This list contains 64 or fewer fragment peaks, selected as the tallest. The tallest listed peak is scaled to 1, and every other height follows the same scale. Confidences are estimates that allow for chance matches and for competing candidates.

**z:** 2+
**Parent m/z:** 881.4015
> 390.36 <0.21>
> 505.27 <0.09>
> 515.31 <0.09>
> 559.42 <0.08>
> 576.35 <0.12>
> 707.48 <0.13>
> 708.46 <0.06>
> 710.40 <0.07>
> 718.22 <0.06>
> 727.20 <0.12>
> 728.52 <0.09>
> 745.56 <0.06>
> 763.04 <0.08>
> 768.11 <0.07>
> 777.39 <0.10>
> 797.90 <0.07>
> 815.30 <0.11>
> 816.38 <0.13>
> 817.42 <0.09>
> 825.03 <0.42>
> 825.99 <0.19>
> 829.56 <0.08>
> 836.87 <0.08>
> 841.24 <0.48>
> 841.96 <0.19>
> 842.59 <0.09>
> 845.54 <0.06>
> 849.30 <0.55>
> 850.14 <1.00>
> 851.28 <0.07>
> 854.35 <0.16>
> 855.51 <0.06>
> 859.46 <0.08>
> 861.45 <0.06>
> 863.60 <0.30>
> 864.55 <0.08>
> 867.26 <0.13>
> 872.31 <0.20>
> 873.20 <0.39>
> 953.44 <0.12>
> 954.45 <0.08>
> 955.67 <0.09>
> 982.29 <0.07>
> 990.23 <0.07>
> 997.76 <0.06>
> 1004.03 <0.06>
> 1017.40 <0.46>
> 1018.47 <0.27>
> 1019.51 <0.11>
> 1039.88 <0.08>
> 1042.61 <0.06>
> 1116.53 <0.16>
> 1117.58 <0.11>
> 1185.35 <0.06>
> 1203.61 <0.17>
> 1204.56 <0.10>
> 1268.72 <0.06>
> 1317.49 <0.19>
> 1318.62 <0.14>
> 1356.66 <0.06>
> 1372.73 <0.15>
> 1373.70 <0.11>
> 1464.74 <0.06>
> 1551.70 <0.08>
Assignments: 390.36: y4, 505.27: y5, 576.35: y6, 707.48: y7, 854.35: y8, 1017.40: y9, 1116.53: y10, 1203.61: y11, 1317.49: y12, 1464.74: y13, 1551.70: y14, 825.03: y15^2, 745.56: b7, 1372.73: b12, 728.52: b7-NH3, 872.31: parent-H2O^2, 708.46: y7+i, 855.51: y8+i, 1018.47: y9+i, 1117.58: y10+i, 1204.56: y11+i, 1318.62: y12+i, 1373.70: b12+i
Peptide: LPSFNSVYM[Oxidation]MADSGAR 0.90 or LPSFNSVYMM[Oxidation]ADSGAR 0.10
Formula: C75H116N20O25S2; Calculated monoisotopic mass: 1760.7862 Da; Precursor mass error: +1.3 ppm; Matched intensity: 38%; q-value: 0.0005; Observed mass: 1760.788 Da; Residues whose order the peaks leave open: S13-R16

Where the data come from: Species in the dataset: Bathymodiolus thermophilus and Bathymodiolus azoricus. Recorded for this sample: material: gill tissue. The proteins were cleaved with trypsin. MS2 resolution: low (0.5 m/z tolerance).